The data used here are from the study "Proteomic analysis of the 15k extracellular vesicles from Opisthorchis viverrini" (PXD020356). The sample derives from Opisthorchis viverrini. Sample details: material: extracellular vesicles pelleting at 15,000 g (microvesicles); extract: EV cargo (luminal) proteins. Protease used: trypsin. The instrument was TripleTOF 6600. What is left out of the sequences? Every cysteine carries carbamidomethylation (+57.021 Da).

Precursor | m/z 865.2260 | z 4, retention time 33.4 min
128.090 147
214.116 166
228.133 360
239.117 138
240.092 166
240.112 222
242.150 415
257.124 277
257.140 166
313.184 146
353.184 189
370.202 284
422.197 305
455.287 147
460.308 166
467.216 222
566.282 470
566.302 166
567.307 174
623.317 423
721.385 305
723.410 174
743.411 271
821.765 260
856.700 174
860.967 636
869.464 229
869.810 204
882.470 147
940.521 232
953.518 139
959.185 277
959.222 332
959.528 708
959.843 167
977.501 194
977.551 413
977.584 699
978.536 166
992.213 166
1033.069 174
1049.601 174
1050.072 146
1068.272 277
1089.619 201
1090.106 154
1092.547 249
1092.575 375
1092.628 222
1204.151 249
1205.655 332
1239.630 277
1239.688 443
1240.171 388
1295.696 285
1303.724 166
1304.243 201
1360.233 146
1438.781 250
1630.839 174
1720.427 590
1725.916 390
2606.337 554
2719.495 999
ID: QQLNVGVIQANDLALRPGVEHLDPYASVSLLK
Confidence: high
PTMs: none
Calculated monoisotopic mass: 3456.8729 Da
Precursor error: +0.6 ppm
Protein match: C2 domain-containing protein (T265_03149, A0A075A497)
Location: 109-140
Assignments:
128.090 147 ?
214.116 166 ?
228.133 360 ?
239.117 138 b2-H2O
240.092 166 b2-NH3
240.112 222 ?
242.150 415 ?
257.124 277 b2
257.140 166 ?
313.184 146 int IQA
353.184 189 b3-NH3
370.202 284 b3
422.197 305 ?
455.287 147 ?
460.308 166 y4
467.216 222 b4-NH3
566.282 470 ?
566.302 166 b5-NH3
567.307 174 ?
623.317 423 b6-NH3
721.385 305 b7-H2O
723.410 174 ?
743.411 271 ?
821.765 260 ?
856.700 174 ?
860.967 636 p-NH3++++
869.464 229 y24+++
869.810 204 ?
882.470 147 ?
940.521 232 ?
953.518 139 ?
959.185 277 y27+++
959.222 332 ?
959.528 708 ?
959.843 167 ?
977.501 194 ?
977.551 413 y9
977.584 699 ?
978.536 166 ?
992.213 166 y28+++
1033.069 174 y19++
1049.601 174 ?
1050.072 146 b20-NH3++
1068.272 277 ?
1089.619 201 y20++
1090.106 154 ?
1092.547 249 ?
1092.575 375 y10
1092.628 222 ?
1204.151 249 y22++
1205.655 332 y11
1239.630 277 ?
1239.688 443 y23++
1240.171 388 ?
1295.696 285 ?
1303.724 166 y24++
1304.243 201 ?
1360.233 146 y25++
1438.781 250 ?
1630.839 174 ?
1720.427 590 ?
1725.916 390 ?
2606.337 554 y24
2719.495 999 y25